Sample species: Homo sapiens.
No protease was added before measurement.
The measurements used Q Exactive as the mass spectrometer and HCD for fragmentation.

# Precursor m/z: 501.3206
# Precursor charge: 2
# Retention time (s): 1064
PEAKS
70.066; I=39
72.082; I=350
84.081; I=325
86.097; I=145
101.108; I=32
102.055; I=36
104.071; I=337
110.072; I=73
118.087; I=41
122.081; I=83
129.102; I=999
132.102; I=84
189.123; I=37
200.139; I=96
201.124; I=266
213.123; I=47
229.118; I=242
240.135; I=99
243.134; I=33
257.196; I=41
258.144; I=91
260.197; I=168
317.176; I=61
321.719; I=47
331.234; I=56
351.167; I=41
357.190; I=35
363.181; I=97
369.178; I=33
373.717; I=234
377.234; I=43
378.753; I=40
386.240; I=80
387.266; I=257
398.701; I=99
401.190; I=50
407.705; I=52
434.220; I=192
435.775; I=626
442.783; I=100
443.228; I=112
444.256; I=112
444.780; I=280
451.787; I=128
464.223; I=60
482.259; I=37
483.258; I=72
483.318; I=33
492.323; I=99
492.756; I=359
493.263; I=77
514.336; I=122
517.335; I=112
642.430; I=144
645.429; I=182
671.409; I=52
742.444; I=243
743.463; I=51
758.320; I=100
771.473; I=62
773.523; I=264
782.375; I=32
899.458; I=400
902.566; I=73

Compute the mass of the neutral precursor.
Neutral mass = 2 × (m/z − 1.00728) = 1000.627 Da.

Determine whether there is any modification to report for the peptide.
None to report.

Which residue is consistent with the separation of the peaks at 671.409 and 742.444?
The peaks are 71.035 apart, matching alanine (A) with residue mass 71.037.

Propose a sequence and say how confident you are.
VEKKSVAKL
Confidence: 99%

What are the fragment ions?
b8^2 435.775
imm(V) 72.082
imm(K-NH3) 84.081
a2 201.124
y7 773.523
y7^2 387.266
b7 742.444
b2 229.118
y6 645.429
y2 260.197
imm(L/I) 86.097
y8^2 451.787
y5 517.335
y8-H2O^2 442.783
SVA-H2O internal 240.135
SVA internal 258.144
y1 132.102
EKK internal 386.240
y8 902.566
y3 331.234
b6 671.409
y7-NH3^2 378.753
imm(E) 102.055
imm(K) 101.108

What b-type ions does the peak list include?
b2, b6, b7 and b8.

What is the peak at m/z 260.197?
m/z 260.197 corresponds to y2, i.e. the last 2 residues (KL), charge 1+.